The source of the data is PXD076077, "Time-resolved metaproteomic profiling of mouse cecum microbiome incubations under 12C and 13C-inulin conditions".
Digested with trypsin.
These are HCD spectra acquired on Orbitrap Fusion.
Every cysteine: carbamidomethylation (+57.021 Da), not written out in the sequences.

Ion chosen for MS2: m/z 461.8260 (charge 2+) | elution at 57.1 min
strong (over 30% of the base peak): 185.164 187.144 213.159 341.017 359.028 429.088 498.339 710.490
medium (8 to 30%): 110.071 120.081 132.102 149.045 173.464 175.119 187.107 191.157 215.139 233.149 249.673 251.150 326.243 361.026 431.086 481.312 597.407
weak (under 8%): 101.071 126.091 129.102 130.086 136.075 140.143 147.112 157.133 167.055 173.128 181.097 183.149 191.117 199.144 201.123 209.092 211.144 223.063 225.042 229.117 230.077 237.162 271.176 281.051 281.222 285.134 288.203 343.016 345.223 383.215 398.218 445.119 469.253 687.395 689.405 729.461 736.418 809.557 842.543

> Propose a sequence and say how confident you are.
LVIVPILR
Conf.: 98%

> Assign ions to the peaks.
175.119 (y1) | 288.203 (y2) | 498.339 (y4) | 249.673 (y4++) | 597.407 (y5) | 710.490 (y6) | 809.557 (y7) | 213.159 (b2) | 326.243 (b3) | 271.176 (y2-NH3) | 481.312 (y4-NH3) | 185.164 (a2) | 183.149 (PI-CO internal) | 211.144 (PI internal)

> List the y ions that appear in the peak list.
y1, y2, y4, y5, y6 and y7.

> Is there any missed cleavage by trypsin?
No.

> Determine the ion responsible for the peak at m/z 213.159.
m/z 213.159 is labelled b2, which refers to the first 2 residues (LV), charge 1+.